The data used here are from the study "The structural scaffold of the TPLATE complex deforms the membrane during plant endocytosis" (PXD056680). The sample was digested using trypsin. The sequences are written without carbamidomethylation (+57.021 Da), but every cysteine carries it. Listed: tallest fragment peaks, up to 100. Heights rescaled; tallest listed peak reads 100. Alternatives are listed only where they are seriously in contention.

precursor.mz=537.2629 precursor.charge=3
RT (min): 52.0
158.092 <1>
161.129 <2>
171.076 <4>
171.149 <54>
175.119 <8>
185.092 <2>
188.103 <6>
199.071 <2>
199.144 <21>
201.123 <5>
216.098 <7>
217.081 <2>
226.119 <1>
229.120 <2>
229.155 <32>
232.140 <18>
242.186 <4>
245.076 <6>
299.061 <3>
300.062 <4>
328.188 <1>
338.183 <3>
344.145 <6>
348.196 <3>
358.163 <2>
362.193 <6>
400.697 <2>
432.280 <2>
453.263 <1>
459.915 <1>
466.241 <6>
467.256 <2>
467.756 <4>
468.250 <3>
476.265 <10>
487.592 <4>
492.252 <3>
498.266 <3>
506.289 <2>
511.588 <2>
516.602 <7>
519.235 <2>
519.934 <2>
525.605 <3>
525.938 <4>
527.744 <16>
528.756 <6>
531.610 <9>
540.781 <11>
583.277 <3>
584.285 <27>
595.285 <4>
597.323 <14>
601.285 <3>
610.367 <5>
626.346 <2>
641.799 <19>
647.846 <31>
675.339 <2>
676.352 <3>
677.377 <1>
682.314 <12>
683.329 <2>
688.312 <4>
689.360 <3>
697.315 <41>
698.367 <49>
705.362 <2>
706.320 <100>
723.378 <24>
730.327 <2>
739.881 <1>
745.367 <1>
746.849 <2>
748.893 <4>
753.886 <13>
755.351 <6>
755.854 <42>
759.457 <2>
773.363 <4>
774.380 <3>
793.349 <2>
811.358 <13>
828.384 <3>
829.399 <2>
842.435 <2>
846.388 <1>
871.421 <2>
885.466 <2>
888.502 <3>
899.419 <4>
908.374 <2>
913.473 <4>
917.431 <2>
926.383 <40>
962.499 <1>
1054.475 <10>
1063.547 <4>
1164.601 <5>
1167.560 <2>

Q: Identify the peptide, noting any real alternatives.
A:
#1 VVEDLKDESEQYR - 0.99

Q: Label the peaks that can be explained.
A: 175.119 y1 | 338.183 y2 | 466.241 y3 | 595.285 y4 | 682.314 y5 | 811.358 y6 | 926.383 y7 | 1054.475 y8 | 527.744 y8^2+ | 1167.560 y9 | 584.285 y9^2+ | 641.799 y10^2+ | 706.320 y11^2+ | 755.854 y12^2+ | 199.144 b2 | 328.188 b3 | 158.092 y1-NH3 | 793.349 y6-H2O | 908.374 y7-H2O | 519.235 y8-NH3^2+ | 697.315 y11-H2O^2+ | 746.849 y12-H2O^2+ | 171.149 a2 | 199.071 internal ES-H2O | 201.123 internal VE-CO | 217.081 internal ES | 229.120 internal VE | 242.186 internal LK | 245.076 internal ED | 344.145 internal VED | 358.163 internal EDL

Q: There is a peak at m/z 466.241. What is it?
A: The ion at m/z 466.241 is y3, corresponding to the last 3 residues (QYR), charge 1+.